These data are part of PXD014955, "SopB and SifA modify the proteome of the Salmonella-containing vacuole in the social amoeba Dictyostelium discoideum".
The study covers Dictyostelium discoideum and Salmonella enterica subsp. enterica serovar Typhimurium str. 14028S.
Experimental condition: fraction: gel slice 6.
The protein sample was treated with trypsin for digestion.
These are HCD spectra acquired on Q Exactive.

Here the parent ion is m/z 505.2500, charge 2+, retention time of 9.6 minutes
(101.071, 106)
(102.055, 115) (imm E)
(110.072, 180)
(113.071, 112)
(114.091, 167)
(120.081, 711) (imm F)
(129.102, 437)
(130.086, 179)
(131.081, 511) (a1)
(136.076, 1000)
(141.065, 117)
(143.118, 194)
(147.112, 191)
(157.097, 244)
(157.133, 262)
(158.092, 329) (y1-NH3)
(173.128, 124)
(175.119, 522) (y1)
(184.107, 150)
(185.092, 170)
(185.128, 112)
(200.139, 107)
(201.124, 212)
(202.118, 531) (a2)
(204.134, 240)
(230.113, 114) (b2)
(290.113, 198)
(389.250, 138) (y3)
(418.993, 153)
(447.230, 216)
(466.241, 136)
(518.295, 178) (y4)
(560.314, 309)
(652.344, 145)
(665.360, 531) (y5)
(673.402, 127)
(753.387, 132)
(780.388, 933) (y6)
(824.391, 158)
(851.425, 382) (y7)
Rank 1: [Carbamidomethyl]-TADFETIR (fair)